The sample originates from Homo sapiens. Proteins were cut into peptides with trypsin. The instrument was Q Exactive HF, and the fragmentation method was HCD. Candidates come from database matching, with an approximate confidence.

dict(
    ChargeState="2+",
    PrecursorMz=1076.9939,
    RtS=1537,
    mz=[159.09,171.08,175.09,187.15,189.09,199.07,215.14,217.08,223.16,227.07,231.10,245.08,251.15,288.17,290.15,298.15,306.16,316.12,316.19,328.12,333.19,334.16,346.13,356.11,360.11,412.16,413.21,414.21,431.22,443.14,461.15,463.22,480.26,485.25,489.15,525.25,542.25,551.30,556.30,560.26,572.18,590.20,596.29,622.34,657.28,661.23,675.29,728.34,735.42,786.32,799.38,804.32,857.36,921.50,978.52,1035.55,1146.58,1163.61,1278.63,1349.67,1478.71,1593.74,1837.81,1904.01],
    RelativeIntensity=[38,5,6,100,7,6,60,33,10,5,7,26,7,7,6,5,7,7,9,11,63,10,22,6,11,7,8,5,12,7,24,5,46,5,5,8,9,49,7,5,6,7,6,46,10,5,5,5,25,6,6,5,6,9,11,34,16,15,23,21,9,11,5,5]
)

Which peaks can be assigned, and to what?
imm W = 159.09, a2 = 187.15, int(TD-CO) = 189.09, int(TD-H2O) = 199.07, b2 = 215.14, int(TD) = 217.08, int(DE-H2O) = 227.07, int(DE) = 245.08, int(AAF) = 290.15, int(FW-CO) = 306.16, int(DEA) = 316.12, b3 = 316.19, int(TDE-H2O) = 328.12, y2 = 333.19, int(FW) = 334.16, int(TDE) = 346.13, int(DED) = 360.11, b4-H2O = 413.21, int(GGWL) = 414.21, b4 = 431.22, int(TDED) = 461.15, y3 = 480.26, int(DEDE) = 489.15, b5-H2O = 542.25, y4 = 551.30, b5 = 560.26, y5 = 622.34, b6-H2O = 657.28, b6 = 675.29, y6 = 735.42, b7-H2O = 786.32, b8-H2O = 857.36, y7 = 921.50, y8 = 978.52, y9 = 1035.55, y10-NH3 = 1146.58, y10 = 1163.61, y11 = 1278.63, y12 = 1349.67, y13 = 1478.71, y14 = 1593.74, y16 = 1837.81

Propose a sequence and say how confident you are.
TLTDEDEADQGGWLAAFWK - very strong, 99%